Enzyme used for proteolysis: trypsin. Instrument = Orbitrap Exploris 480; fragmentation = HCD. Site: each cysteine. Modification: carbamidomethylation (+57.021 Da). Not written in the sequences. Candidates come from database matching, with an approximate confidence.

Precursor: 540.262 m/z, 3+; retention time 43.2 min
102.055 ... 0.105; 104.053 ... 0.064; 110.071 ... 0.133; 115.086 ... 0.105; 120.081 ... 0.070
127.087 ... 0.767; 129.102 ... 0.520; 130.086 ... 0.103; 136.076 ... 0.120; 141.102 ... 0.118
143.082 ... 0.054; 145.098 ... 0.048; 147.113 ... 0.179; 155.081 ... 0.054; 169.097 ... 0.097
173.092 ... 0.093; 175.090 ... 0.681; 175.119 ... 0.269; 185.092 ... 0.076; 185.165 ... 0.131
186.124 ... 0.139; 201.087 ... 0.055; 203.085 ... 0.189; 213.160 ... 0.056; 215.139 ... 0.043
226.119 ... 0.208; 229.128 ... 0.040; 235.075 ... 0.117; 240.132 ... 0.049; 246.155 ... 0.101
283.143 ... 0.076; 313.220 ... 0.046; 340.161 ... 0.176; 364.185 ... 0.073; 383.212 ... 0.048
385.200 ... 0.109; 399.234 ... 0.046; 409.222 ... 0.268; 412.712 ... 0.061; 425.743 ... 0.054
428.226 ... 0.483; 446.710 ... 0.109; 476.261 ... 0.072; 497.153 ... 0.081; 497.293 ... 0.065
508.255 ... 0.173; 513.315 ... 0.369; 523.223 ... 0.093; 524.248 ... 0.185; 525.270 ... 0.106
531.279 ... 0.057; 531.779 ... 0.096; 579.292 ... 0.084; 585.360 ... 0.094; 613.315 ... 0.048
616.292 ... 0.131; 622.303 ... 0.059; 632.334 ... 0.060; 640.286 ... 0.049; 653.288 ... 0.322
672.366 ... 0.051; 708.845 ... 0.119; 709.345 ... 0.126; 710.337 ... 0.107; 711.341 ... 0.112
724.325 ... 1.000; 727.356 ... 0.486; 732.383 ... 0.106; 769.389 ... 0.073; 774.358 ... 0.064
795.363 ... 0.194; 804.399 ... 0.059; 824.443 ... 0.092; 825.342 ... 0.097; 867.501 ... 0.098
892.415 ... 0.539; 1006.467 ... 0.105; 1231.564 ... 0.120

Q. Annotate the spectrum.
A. immonium E 102.055, immonium M 104.053, internal AA-CO 115.086, immonium Y 136.076, internal PA-CO 141.102, internal AA 143.082, internal PA 169.097, internal AE-CO 173.092, a2 175.090, y1 175.119, internal GK 186.124, internal AE 201.087, b2 203.085, internal PQ 226.119, y2-NH3 229.128, internal PAA 240.132, y2 246.155, internal NPA 283.143, internal PQN 340.161, b7++ 364.185, y3 409.222, b8++ 412.712, y8++ 446.710, y4 524.248, internal PQNPAA 579.292, b6 613.315, y11++ 616.292, y5 653.288, y13++ 708.845, b7-H2O 709.345, b7-NH3 710.337, y6 724.325, b7 727.356, y14++ 774.358, y7 795.363, y8 892.415, y9 1006.467, y11 1231.564

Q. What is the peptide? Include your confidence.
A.
- AMGKPQNPAAEDYAR (0.99)

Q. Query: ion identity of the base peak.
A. m/z 724.325 is y6: the last 6 residues (AEDYAR), charge 1+.